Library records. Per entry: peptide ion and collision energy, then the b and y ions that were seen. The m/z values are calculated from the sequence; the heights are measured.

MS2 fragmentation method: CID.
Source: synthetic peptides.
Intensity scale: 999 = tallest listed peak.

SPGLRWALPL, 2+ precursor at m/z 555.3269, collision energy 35
185.092 5 b_2
229.155 573 y_2
242.114 8 b_3
256.153 2 b_5 2+
342.239 86 y_3
349.193 2 b_6 2+
355.198 14 b_4
378.232 4 y_6 2+
413.276 9 y_4
434.774 3 y_7 2+
441.253 91 b_8 2+
463.285 11 y_8 2+
489.780 230 b_9 2+
511.299 42 b_5
511.811 64 y_9 2+
599.355 16 y_5
697.378 29 b_6
755.456 35 y_6
768.415 138 b_7
868.540 7 y_7
881.499 999 b_8
925.562 17 y_8
978.552 22 b_9
1022.615 1 y_9

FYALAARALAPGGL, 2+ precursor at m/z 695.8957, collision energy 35
246.145 10 y_3
311.139 4 b_2
343.198 623 y_4
377.732 3 y_8 2+
382.176 6 b_3
397.221 2 b_7 2+
414.235 503 y_5
432.740 1 b_8 2+
489.282 1 b_9 2+
495.260 5 b_4
505.311 1 y_11 2+
524.801 8 b_10 2+
527.319 5 y_6
540.830 2 y_12 2+
566.297 18 b_5
573.327 12 b_11 2+
598.356 14 y_7
601.838 16 b_12 2+
622.362 10 y_13 2+
630.348 73 b_13 2+
637.334 11 b_6
754.457 13 y_8
793.436 20 b_7
825.494 15 y_9
864.473 11 b_8
896.531 14 y_10
977.557 666 b_9
1009.615 5 y_11
1048.594 999 b_10
1080.652 3 y_12
1145.647 2 b_11
1243.716 1 y_13
1259.690 2 b_13

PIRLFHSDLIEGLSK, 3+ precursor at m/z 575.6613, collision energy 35
211.144 17 b_2
234.145 124 y_2
267.150 18 y_5 2+
314.202 45 b_5 2+
347.229 51 y_3
367.245 25 b_3
380.234 23 y_7 2+
382.732 848 b_6 2+
404.250 285 y_4
426.248 304 b_7 2+
480.329 92 b_4
481.264 68 y_9 2+
533.293 470 y_5
540.303 999 b_9 2+
549.793 271 y_10 2+
623.327 55 y_11 2+
627.398 203 b_5
646.377 434 y_6
661.367 495 b_11 2+
679.869 65 y_12 2+
689.878 535 b_12 2+
746.420 304 b_13 2+
757.920 532 y_13 2+
759.461 354 y_7
764.457 216 b_6
789.936 249 b_14 2+
814.462 92 y_14 2+
851.489 13 b_7
874.488 404 y_8
961.520 507 y_9
966.516 43 b_8
1321.726 10 b_11
1358.731 4 y_12

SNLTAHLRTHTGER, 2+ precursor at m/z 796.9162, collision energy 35
304.162 22 y_2
315.166 40 b_3
361.183 68 y_3
416.214 45 b_4
428.723 53 y_7 2+
447.251 9 b_8 2+
462.231 210 y_4
485.265 20 y_8 2+
487.251 47 b_5
553.794 118 y_9 2+
566.305 56 b_10 2+
589.313 192 y_10 2+
599.290 354 y_5
616.828 59 b_11 2+
624.310 335 b_6
639.837 273 y_11 2+
645.339 73 b_12 2+
696.379 239 y_12 2+
700.337 620 y_6
709.860 417 b_13 2+
737.394 365 b_7
753.400 200 y_13 2+
856.438 87 y_7
893.495 367 b_8
969.522 102 y_8
994.543 139 b_9
1106.581 62 y_9
1131.602 329 b_10
1177.619 25 y_10
1232.649 15 b_11
1278.666 23 y_11
1289.671 101 b_12
1391.750 61 y_12
1418.714 999 b_13

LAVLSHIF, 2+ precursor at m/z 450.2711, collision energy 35
166.086 86 y_1
185.128 460 b_2
252.134 1 y_4 2+
279.170 32 y_2
284.197 275 b_3
308.676 1 y_5 2+
311.190 3 b_6 2+
358.211 256 y_6 2+
367.732 38 b_7 2+
393.729 10 y_7 2+
397.281 175 b_4
416.229 53 y_3
484.313 27 b_5
503.261 406 y_4
616.345 547 y_5
621.372 52 b_6
715.414 999 y_6
734.456 191 b_7
786.451 69 y_7

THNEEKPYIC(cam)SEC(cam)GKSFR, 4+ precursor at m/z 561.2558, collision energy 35
175.119 7 y_1
177.082 1 b_3 2+
179.776 1 y_4 3+
239.114 97 b_2
247.117 1 b_6 3+
252.127 1 y_6 3+
269.161 2 y_4 2+
279.468 1 b_7 3+
295.141 1 y_7 3+
297.672 6 y_5 2+
306.125 1 b_5 2+
322.187 5 y_2
324.152 1 y_8 3+
353.157 16 b_3
370.172 3 b_6 2+
371.517 3 b_9 3+
377.495 77 y_9 3+
377.687 77 y_6 2+
409.219 52 y_3
418.698 13 b_7 2+
424.861 2 b_10 3+
442.208 6 y_7 2+
469.545 4 y_11 3+
482.199 43 b_4
485.724 22 y_8 2+
500.230 33 b_8 2+
501.895 334 y_12 3+
537.314 41 y_4
544.594 64 y_13 3+
556.772 2 b_9 2+
565.740 32 y_9 2+
587.608 50 y_14 3+
594.336 43 y_5
611.242 64 b_5
622.282 126 y_10 2+
630.622 48 y_15 3+
636.788 15 b_10 2+
668.637 999 y_16 3+
680.304 11 b_11 2+
689.968 9 b_17 3+
703.813 92 y_11 2+
714.323 20 y_17 3+
739.337 47 b_6
744.825 15 b_12 2+
752.340 343 y_12 2+
754.366 34 y_6
816.387 7 y_13 2+
824.840 4 b_13 2+
836.390 1 b_7
853.351 9 b_14 2+
880.908 22 y_14 2+
883.409 8 y_7
917.398 1 b_15 2+
945.430 2 y_15 2+
970.441 12 y_8
999.453 3 b_8
1034.449 3 b_17 2+
1112.537 3 b_9
1130.472 7 y_9
1243.556 2 y_10
1406.619 1 y_11
1503.672 1 y_12

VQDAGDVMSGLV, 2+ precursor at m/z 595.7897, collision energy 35
228.134 63 b_2
231.170 8 y_2
343.161 73 b_3
375.224 150 y_4
414.198 155 b_4
471.220 24 b_5
506.264 351 y_5
586.247 999 b_6
605.333 9 y_6
720.360 48 y_7
777.381 10 y_8
816.356 126 b_8
848.418 96 y_9
903.388 40 b_9
960.409 24 b_10
963.445 20 y_10
1073.493 153 b_11
1091.504 90 y_11

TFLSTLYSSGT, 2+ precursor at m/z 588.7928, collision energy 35
177.087 28 y_2
249.123 999 b_2
264.119 18 y_3
351.151 183 y_4
362.207 503 b_3
449.239 201 b_4
514.214 398 y_5
550.287 122 b_5
627.298 213 y_6
663.371 567 b_6
728.346 114 y_7
815.378 337 y_8
826.435 421 b_7
913.467 93 b_8
928.462 474 y_9
1000.499 25 b_9
1057.520 34 b_10
1075.531 13 y_10